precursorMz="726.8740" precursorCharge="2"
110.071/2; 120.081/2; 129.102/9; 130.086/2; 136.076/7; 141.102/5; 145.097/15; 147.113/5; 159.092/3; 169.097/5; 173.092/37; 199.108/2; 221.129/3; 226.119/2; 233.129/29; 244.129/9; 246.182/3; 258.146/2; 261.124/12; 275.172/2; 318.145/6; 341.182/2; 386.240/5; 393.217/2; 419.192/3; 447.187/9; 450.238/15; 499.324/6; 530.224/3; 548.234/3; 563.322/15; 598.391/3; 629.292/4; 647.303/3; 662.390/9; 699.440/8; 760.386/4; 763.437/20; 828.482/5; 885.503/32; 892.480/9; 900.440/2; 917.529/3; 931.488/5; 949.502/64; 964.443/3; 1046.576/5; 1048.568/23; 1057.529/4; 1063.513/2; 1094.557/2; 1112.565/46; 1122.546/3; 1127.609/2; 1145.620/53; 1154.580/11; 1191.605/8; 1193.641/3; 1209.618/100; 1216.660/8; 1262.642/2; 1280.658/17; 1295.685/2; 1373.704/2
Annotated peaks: [(147.113, "y1 +K"), (246.182, "y2 +V"), (393.217, "y3 +M(+15.99)"), (450.238, "y4 +G"), (563.322, "y5 +L"), (662.390, "y6 +V"), (763.437, "y7 +T"), (892.480, "y8 +E"), (949.502, "y9 +G"), (1112.565, "y10 +Y"), (1209.618, "y11 +P"), (1280.658, "y12 +A"), (173.092, "b2 +TA"), (244.129, "b3 +A"), (341.182, "b4 +P"), (129.102, "y1-H2O"), (130.086, "y1-NH3"), (386.240, "y4-CH4SO"), (499.324, "y5-CH4SO"), (598.391, "y6-CH4SO"), (699.440, "y7-CH4SO"), (828.482, "y8-CH4SO"), (885.503, "y9-CH4SO"), (931.488, "y9-H2O"), (1048.568, "y10-CH4SO"), (1094.557, "y10-H2O"), (1145.620, "y11-CH4SO"), (1191.605, "y11-H2O"), (1216.660, "y12-CH4SO"), (1262.642, "y12-H2O"), (226.119, "b3-H2O"), (145.097, "a2"), (141.102, "AP-CO internal"), (169.097, "AP internal"), (233.129, "PY-CO internal"), (261.124, "PY internal"), (318.145, "PYG internal"), (447.187, "PYGE internal"), (548.234, "PYGET internal"), (647.303, "PYGETV internal"), (136.076, "imm(Y)")]
Putative IDs: {"TAAPYGETVLGM(+15.99)VK": "confident"}
Modified residues: oxidation on M12 | Calculated mass: 1451.7330 Da | Intensity explained: 90% | Bonds covered: 12 of 13 | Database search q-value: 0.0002 | Neutral mass: 1451.733 Da | Residues whose order the peaks leave open: T1-A2

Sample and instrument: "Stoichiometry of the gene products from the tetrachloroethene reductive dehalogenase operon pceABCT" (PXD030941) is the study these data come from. enzyme=trypsin. The mass spectrometer used for acquisition was Orbitrap Exploris 480.